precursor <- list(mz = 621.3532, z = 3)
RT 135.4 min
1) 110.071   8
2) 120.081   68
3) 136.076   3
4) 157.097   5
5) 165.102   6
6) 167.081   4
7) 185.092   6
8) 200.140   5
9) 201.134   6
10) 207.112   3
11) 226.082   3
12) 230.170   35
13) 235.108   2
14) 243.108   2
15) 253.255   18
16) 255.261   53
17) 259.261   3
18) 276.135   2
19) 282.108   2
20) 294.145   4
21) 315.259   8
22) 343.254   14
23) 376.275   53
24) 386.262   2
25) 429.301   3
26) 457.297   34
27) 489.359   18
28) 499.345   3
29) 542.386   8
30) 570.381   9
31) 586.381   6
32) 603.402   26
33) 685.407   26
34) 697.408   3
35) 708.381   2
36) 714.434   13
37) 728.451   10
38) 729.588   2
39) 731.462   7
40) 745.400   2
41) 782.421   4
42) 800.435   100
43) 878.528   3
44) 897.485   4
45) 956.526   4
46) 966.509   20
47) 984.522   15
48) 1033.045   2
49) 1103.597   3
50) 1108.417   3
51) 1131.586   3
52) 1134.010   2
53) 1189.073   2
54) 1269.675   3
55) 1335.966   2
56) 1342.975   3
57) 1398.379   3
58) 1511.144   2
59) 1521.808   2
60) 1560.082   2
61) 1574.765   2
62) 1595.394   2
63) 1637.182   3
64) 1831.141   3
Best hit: (+229.16)-INIDDPSFQNIK(+229.16)
Estimated confidence: 99%
Other contenders: none
PTMs: a TMT 6/10/11-plex tag on the N-terminus and a TMT 6/10/11-plex tag on K12; Monoisotopic mass: 1861.0351 Da; Explained intensity: 75%; Residues whose order the peaks leave open: none
Assignments:
ion	m/z
y1	376.275
y2	489.359
y3	603.402
y4	731.462
y5	878.528
b1	343.254
b2	457.297
b3	570.381
b4	685.407
b5	800.435
b6	897.485
b7	984.522
b8	1131.586
y3-NH3	586.381
y4-NH3	714.434
b5-H2O	782.421
b7-H2O	966.509
a1	315.259
a2	429.301
a3	542.386
a7	956.526
a8	1103.597
internal PS-CO	157.097
internal PS-H2O	167.081
internal PS	185.092
internal SF-CO	207.112
internal SF	235.108
internal QN	243.108
internal FQ	276.135
imm F	120.081
intact tag	230.170

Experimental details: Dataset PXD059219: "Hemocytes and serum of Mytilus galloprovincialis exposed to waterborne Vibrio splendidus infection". Sample source (organism): Mytilus galloprovincialis. The digest was prepared with trypsin. Tandem mass spectra were obtained on LTQ Orbitrap Elite.